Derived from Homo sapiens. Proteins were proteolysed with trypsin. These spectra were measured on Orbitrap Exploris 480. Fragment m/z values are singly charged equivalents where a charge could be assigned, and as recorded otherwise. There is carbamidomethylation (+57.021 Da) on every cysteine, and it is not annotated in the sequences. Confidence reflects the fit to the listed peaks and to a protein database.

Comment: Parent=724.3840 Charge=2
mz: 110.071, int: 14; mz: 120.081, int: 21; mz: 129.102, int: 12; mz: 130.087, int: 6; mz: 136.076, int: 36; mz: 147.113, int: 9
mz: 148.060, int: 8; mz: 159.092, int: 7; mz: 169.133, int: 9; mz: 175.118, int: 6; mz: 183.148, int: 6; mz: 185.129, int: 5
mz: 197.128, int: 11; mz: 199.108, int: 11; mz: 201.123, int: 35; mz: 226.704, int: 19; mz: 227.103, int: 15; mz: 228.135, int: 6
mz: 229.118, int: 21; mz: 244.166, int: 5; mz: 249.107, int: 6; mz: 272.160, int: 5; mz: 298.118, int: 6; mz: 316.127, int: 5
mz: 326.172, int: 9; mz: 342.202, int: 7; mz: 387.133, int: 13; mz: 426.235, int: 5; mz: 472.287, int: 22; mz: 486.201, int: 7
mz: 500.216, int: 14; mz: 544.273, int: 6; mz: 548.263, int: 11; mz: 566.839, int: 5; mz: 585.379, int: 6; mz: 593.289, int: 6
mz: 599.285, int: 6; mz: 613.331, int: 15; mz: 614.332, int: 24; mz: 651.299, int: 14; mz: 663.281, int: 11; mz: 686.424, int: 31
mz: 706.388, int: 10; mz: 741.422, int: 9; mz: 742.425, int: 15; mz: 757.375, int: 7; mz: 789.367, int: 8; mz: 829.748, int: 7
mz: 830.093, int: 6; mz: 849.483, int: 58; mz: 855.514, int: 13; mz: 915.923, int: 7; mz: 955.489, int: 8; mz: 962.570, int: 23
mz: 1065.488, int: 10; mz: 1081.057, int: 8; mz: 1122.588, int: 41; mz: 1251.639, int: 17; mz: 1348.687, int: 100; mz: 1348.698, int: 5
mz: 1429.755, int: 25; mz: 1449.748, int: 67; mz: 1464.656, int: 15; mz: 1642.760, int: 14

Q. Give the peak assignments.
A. 175.118 = y(1)+ +R, 472.287 = y(4)+ +PSL, 585.379 = y(5)+ +L, 686.424 = y(6)+ +T, 849.483 = y(7)+ +Y, 962.570 = y(8)+ +L, 1122.588 = y(9)+ +C, 1251.639 = y(10)+ +E, 1348.698 = y(11)+ +P, 197.128 = b(2)+ +VP, 326.172 = b(3)+ +E, 486.201 = b(4)+ +C, 599.285 = b(5)+ +L, 169.133 = a(2)+, 387.133 = internal PEC, 500.216 = internal PECL, 663.281 = internal PECLY, 136.076 = imm. Y

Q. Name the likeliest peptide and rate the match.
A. VPECLYTLPSLR (0.99)

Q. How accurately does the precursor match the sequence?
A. We calculate m/z 724.3843, so the error is -0.4 ppm.

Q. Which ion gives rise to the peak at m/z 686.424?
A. That's y(6)+ at m/z 686.424, in other words the last 6 residues (TLPSLR), charge 1+.